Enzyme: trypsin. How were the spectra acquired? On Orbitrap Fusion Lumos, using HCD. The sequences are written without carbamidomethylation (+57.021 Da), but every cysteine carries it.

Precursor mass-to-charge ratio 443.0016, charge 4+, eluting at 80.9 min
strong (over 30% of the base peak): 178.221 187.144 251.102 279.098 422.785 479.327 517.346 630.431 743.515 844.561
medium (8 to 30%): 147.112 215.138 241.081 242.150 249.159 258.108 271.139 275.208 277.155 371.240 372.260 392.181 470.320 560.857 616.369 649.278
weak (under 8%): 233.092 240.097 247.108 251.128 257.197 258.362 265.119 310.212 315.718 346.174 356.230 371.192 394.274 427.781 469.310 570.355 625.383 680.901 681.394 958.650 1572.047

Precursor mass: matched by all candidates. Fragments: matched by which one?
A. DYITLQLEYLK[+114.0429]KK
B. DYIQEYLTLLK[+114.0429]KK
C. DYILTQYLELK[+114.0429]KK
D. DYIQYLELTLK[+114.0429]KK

Option B, DYIQEYLTLLK[+114.0429]KK. Compare the matched b and y ions: 7 for A, 15 for B, 7 for C and 10 for D.

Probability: 98%
Peak annotations:
ion	m/z
y1+	147.11
y2+	275.21
y3+	517.35
y4+	630.43
y4++	315.72
y5+	743.52
y5++	372.26
y6+	844.56
y6++	422.79
y7++	479.33
y8++	560.86
y9++	625.38
b2+	279.10
b3+	392.18
b5+	649.28
y2-H2O+	257.20
y7-H2O++	470.32
y9-H2O++	616.37
y10-NH3++	680.90
a2+	251.10
internal-LT-CO	187.14
internal-LT	215.14
internal-QE-H2O	240.10
internal-IQ	242.15
internal-YI-CO	249.16
internal-QE	258.11
internal-YI	277.16
internal-LK[+114.0429]	356.23
internal-IQE	371.19
internal-K[+114.0429]K	371.24
internal-LLK[+114.0429]	469.31